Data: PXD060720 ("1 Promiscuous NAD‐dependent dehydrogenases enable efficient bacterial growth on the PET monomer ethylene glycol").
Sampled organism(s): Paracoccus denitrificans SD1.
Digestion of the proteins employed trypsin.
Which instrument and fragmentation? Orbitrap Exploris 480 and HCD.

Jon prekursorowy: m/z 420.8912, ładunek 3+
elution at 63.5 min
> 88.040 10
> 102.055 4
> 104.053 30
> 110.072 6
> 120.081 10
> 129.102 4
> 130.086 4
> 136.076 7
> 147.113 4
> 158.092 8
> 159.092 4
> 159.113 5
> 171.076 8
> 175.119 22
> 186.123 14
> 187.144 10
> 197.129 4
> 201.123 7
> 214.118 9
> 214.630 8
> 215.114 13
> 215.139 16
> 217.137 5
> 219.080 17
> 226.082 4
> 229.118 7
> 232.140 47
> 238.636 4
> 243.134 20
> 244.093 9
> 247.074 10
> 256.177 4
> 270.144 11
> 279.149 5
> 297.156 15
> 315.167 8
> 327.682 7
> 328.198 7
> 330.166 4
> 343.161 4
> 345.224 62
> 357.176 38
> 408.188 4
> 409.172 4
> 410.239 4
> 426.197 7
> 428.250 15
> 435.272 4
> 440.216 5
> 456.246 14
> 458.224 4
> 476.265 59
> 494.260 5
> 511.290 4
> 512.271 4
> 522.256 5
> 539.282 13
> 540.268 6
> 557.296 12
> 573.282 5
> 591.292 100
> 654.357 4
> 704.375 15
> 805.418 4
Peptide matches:
* LENVTIDMLGR (prob. 0.99)
Modified residues: none | Chemical formula: C53H93N15O18S | Monoisotopic mass: 1259.6544 Da | Backbone bonds with an ion: 9 of 10 | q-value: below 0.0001 | Precursor neutral mass: 1259.652 Da | Residues the ladder does not order: L1-E2
Annotation:
591.292 y(5)
345.224 y(3)
476.265 y(4)
232.140 y(2)
357.176 b(3)
104.053 imm(M)
175.119 y(1)
243.134 b(2)
219.080 int(DM-CO)
215.139 a(2)
704.375 y(6)
428.250 a(4)
297.156 int(NVT-H2O)
456.246 b(4)
186.123 int(NV-CO)
215.114 y(2)-NH3
539.282 b(5)-H2O
557.296 b(5)
247.074 int(DM)
88.040 imm(D)
244.093 int(EN)
214.118 int(NV)
315.167 int(NVT)
158.092 y(1)-NH3
229.118 int(ID)
328.198 y(3)-NH3
201.123 int(VT)
540.268 b(5)-NH3
573.282 y(5)-H2O
102.055 imm(E)
330.166 int(TID)
343.161 int(ENV)
805.418 y(7)
238.636 y(4)^2
226.082 int(EN-H2O)